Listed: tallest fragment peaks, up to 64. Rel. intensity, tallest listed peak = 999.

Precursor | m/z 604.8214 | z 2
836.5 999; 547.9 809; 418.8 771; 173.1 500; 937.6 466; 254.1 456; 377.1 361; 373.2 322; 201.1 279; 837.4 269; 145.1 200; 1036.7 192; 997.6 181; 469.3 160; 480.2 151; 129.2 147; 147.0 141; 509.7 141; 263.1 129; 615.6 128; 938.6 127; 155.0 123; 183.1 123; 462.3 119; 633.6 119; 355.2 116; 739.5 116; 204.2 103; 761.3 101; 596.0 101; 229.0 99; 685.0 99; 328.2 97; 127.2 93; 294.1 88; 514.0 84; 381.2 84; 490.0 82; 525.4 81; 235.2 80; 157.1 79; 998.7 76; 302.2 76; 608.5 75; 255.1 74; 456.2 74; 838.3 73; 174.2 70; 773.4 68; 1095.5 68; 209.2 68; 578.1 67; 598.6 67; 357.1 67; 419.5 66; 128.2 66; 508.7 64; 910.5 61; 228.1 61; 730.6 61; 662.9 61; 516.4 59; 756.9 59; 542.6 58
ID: ATVTPMQVSFK
Conf.: confident
Modified residues: none
Elemental formula: C54H89N13O16S
Calculated monoisotopic mass: 1207.6271 Da
Precursor mass error: +1.0 ppm
Explained intensity: 55%
Backbone bonds with an ion: 9 of 10
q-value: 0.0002
Neutral mass: 1207.628 Da
Residues the ladder does not order: A1-T2
Explained peaks: 129.2 = y(1)-18, 145.1 = a(2), 147.0 = y(1), 155.0 = b(2)-18, 173.1 = b(2), 254.1 = b(3)-18, 294.1 = y(2), 355.2 = b(4)-18, 373.2 = b(4), 381.2 = y(3), 418.8 = y(7)^2+, 462.3 = y(4)-18, 469.3 = y(8)^2+, 480.2 = y(4), 596.0 = prec-18^2+, 608.5 = y(5), 739.5 = y(6), 836.5 = y(7), 837.4 = y(7) iso1, 937.6 = y(8), 938.6 = y(8) iso1, 1036.7 = y(9)

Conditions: Species of origin: Methylorubrum extorquens PA1. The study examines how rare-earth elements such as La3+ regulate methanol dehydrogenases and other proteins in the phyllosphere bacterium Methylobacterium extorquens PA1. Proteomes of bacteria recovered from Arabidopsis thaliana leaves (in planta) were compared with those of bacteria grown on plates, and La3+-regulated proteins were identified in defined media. Conditions of this sample: strain: PA1; material: bacterial cells. The enzyme used for digestion was trypsin. The fragmentation method was HCD, and the measurements were made on Orbitrap Fusion. Expect fragment mass errors of up to 0.5 m/z.